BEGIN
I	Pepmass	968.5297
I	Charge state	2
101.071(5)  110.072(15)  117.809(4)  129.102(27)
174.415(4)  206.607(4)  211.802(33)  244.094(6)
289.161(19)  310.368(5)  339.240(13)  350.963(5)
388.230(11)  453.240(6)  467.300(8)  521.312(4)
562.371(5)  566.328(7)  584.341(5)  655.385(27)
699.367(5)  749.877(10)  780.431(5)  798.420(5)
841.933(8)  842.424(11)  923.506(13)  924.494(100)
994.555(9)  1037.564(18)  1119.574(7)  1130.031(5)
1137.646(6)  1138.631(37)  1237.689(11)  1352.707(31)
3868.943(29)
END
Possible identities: {"LAGQTIDVTLPGN[+0.9840]PVAVGGR": "85%"}
Elemental formula: C84H142N24O28
Share of listed intensity explained: 57%
Backbone bonds with an ion: 8 of 19
Annotation:
ion	m/z
immonium Q	101.071
y_3	289.161
y_4	388.230
b_5-H2O	453.240
b_6-H2O	566.328
b_6	584.341
y_7	655.385
b_7	699.367
b_8-H2O	780.431
b_8	798.420
y_10	924.494
b_10-H2O	994.555
y_11	1037.564
y_12	1138.631
y_13	1237.689
y_14	1352.707

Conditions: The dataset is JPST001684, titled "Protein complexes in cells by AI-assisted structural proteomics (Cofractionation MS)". Sample: Bacillus subtilis subsp. subtilis str. 168. Conditions of this sample: strain: 168. Proteolysis was carried out with trypsin. Data were collected on Q Exactive.